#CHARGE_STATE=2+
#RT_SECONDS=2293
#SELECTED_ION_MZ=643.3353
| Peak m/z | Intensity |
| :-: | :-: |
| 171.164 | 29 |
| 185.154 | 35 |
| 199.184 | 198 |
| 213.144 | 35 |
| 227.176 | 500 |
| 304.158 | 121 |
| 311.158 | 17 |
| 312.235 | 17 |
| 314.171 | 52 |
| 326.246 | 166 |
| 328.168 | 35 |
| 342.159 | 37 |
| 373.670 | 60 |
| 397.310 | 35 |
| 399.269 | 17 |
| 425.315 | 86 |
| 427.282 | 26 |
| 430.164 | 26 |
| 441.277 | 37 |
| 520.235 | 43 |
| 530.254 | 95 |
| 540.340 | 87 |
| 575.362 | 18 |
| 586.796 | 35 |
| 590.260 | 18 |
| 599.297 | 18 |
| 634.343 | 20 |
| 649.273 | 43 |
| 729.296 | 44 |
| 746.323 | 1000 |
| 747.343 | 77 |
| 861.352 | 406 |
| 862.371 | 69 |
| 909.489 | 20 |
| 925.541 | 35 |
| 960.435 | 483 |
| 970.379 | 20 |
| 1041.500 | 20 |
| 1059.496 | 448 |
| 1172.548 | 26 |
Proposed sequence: LLVVDPETDER - 0.99
PTMs: none | Intensity explained: 85% | Bonds covered: 8 of 10 | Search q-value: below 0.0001 | Precursor neutral mass: 1284.656 Da
Fragment assignments:
m/z 199.184: a2
m/z 227.176: b2
m/z 304.158: y2
m/z 314.171: int. VVD
m/z 326.246: b3
m/z 373.670: y6^2
m/z 425.315: b4
m/z 520.235: y4
m/z 530.254: y9^2
m/z 540.340: b5
m/z 586.796: y10^2
m/z 649.273: y5
m/z 729.296: y6-NH3
m/z 746.323: y6
m/z 861.352: y7
m/z 960.435: y8
m/z 1041.500: y9-H2O
m/z 1059.496: y9

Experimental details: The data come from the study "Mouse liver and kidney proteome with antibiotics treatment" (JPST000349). organism=Mus musculus. Sample conditions: material: kidney. Cleavage enzyme: trypsin. For these measurements the instrument was TripleTOF 5600.